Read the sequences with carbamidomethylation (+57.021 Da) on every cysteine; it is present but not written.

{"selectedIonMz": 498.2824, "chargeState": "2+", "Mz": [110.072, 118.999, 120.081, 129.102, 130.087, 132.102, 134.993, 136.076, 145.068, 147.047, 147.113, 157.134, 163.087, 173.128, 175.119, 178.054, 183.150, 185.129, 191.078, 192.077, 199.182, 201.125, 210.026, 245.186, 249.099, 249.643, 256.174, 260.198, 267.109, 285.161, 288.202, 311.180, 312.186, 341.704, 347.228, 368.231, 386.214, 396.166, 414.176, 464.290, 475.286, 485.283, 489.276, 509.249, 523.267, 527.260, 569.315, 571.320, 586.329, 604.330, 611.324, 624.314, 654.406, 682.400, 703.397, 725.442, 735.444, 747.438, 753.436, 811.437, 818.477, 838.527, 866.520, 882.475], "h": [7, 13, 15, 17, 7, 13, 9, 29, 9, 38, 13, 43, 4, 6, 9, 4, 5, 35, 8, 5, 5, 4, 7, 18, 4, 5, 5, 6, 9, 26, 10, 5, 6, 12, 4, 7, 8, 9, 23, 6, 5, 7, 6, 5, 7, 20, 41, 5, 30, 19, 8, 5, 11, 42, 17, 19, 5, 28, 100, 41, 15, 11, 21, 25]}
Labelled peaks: 147.113 -> y1 +K, 260.198 -> y2 +I, 464.290 -> y4 +GF, 611.324 -> y5 +M[Oxidation], 811.437 -> y7 +SL, 882.475 -> y8 +A, 185.129 -> b2 +IA, 129.102 -> y1-H2O, 130.087 -> y1-NH3, 747.438 -> y7-CH4SO, 818.477 -> y8-CH4SO, 157.134 -> a2, 489.276 -> parent-H2O++, 120.081 -> imm. F
Peptide candidates:
  IASLM[Oxidation]GFIK (99%)
Mods: oxidation on M5
Molecular formula: C46H78N10O12S
Matched intensity: 28%
Source protein: Phosphatidylinositol-3-phosphatase SAC1 (SAC1, P32368)
Position in protein: 55-63

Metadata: The study's record names Chlamydomonas reinhardtii and Saccharomyces cerevisiae. Sample conditions: material: cell lysate; medium: full medium with 2% glucose; extract: GFP-Trap co-immunoprecipitation, on-bead tryptic digest. Enzyme used for proteolysis: trypsin. MS used: Q Exactive HF. Fragments with a clear isotope pattern were recalculated as singly charged ions.